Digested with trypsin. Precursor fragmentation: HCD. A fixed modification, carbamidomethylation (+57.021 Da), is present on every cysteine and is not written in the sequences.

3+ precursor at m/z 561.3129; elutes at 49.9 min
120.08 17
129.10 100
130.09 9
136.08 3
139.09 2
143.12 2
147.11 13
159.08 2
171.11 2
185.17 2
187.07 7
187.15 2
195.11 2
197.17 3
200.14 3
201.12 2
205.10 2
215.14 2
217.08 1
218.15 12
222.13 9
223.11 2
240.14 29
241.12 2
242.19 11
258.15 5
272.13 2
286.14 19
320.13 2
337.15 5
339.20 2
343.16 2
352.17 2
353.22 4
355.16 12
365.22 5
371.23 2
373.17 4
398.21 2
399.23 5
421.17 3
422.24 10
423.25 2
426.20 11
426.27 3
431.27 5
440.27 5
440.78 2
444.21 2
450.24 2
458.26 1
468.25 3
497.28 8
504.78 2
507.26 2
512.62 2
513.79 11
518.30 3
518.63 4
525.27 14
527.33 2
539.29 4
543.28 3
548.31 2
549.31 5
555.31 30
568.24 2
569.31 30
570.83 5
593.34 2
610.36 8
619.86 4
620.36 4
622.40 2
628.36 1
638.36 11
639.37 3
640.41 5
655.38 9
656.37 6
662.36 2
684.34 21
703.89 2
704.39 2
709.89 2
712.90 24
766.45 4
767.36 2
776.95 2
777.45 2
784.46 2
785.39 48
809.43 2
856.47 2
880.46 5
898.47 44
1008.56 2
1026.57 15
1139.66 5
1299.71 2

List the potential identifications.
EKDAVLKLTDFGFAK
Assignment confidence: firm

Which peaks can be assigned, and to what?
imm(F) (120.08); y1-H2O (129.10); y1-NH3 (130.09); int. AV-CO (143.12); y1 (147.11); int. DA-CO (159.08); int. AV (171.11); int. DA (187.07); int. LT-CO (187.15); y2-H2O (200.14); y2-NH3 (201.12); int. FG (205.10); int. LT (215.14); int. TD (217.08); y2 (218.15); b2-H2O (240.14); b2-NH3 (241.12); int. LK (242.19); b2 (258.15); int. DAV (286.14); int. DFG (320.13); int. FGF (352.17); b3-H2O (355.16); y3 (365.22); b3 (373.17); int. DAVL (399.23); int. TDFG (421.17); y4 (422.24); b4-H2O (426.20); b8-H2O(2+) (440.27); b4 (444.21); int. KLTD (458.26); y9-H2O(2+) (504.78); y9(2+) (513.79); y14(3+) (518.30); y14(3+) iso1 (518.63); b5-H2O (525.27); b5 (543.28); b10-H2O(2+) (548.31); prec-H2O(3+) (555.31); y5 (569.31); y11(2+) (619.86); y11(2+) iso1 (620.36); b6-H2O (638.36); y12(2+) (655.38); y6 (684.34); y13-H2O(2+) (703.89); y13-NH3(2+) (704.39); y13(2+) (712.90); b7-H2O (766.45); y14(2+) (776.95); y14(2+) iso1 (777.45); b7 (784.46); y7 (785.39); y8-H2O (880.46); y8 (898.47); y9-H2O (1008.56); y9 (1026.57); y10 (1139.66); b12-H2O (1299.71)